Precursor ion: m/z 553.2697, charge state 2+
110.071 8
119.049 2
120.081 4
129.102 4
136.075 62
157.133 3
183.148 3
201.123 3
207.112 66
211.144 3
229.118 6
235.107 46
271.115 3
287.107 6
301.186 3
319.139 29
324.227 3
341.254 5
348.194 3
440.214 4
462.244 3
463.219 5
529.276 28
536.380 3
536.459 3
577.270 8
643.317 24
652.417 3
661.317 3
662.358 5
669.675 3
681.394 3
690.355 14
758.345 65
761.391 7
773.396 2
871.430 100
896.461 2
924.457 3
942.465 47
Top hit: YAIDNPLHY [very high, 99%]
PTMs: none; Formula: C52H72N12O15; Monoisotopic mass: 1104.5240 Da; Error: +0.8 ppm; Observed mass: 1104.525 Da; Stretches of unproven order: P6-L7
Explained peaks: 110.07 -> H immonium | 136.08 -> Y immonium | 183.15 -> int. PL-28 | 201.12 -> int. ID-28 | 207.11 -> a2 | 211.14 -> int. PL | 229.12 -> int. ID | 235.11 -> b2 | 319.14 -> y2 | 348.19 -> b3 | 440.21 -> int. IDNP | 462.24 -> int. NPLH | 463.22 -> b4 | 529.28 -> y4 | 643.32 -> y5 | 758.35 -> y6 | 871.43 -> y7 | 896.46 -> a8 | 924.46 -> b8 | 942.47 -> y8

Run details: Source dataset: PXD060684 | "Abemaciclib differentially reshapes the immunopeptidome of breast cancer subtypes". This one is from Homo sapiens. The analysis was done without digesting the sample with a protease. The measurements were made on LTQ FT.